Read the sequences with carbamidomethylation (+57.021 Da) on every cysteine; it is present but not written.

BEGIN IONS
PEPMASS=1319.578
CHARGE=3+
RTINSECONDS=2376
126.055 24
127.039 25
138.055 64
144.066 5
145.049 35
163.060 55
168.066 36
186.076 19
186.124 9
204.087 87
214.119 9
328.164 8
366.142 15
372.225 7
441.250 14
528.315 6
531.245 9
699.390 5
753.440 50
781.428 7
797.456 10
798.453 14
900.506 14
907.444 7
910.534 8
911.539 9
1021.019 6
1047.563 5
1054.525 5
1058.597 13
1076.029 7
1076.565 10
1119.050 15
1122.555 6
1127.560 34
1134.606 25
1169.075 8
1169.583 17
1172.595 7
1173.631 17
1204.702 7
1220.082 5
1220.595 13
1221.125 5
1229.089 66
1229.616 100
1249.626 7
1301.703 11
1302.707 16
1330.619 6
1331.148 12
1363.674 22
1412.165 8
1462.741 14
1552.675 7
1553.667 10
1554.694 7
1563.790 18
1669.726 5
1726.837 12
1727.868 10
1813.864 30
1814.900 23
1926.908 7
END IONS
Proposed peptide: NVNISYTVNDSFFPQRPQK with an N-glycan of composition HexNAc2Hex8 (+1702.581 Da); the site is not settled (fairly high, 90%)
Observed mass: 3955.712 Da
Assigned peaks: HexNAc fragment oxonium 138.055, HexNAc fragment oxonium 144.066, HexNAc-2H2O oxonium 168.066, HexNAc-H2O oxonium 186.076, a2 186.124, HexNAc oxonium 204.087, b2 214.119, b3 328.164, HexHexNAc oxonium 366.142, y3 372.225, b4 441.250, y4 528.315, y6 753.440, y7 900.506, y15²⁺ 907.444, y17²⁺ 1021.019, y8 1047.563, b18²⁺ 1054.525, Y0²⁺ 1127.560, y9 1134.606, Y1²⁺ 1229.089, y10 1249.626, Y2²⁺ 1330.619, y11 1363.674, y12 1462.741, y13 1563.790, b15 1726.837, y15 1813.864

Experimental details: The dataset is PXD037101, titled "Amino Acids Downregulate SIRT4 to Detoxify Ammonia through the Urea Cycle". Material from Mus musculus was analysed. Sample conditions: material: liver; extract: carbamyl-lysine peptide immunoenrichment. Proteins were cut into peptides with trypsin. Tandem mass spectra were obtained on Orbitrap Fusion Lumos by means of HCD fragmentation.